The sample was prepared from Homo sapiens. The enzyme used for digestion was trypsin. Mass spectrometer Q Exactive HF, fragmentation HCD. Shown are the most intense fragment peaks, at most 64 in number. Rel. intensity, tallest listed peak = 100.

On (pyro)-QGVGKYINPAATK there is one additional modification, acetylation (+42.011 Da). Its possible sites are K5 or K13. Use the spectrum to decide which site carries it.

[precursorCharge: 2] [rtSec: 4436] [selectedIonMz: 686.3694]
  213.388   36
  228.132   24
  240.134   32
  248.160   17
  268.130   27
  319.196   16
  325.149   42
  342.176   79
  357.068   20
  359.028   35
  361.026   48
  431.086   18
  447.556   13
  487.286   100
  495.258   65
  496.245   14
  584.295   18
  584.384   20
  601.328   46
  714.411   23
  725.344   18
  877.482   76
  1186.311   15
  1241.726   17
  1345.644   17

A fit to y5+ at 487.286, b5+ at 495.258 and y8+ at 877.482 is obtained with K5 and not with K13. The modification is on K5: (pyro)-QGVGK(ac)YINPAATK.

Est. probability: 0.99
Peak annotations: 487.286 [y5+], 877.482 [y8+], 495.258 [b5+], 601.328 [y6+], 325.149 [b4+], 240.134 [a3+], 268.130 [b3+], 228.132 [int. GK(ac)], 714.411 [y7+], 584.295 [y6-NH3+], 248.160 [y2+], 319.196 [y3+]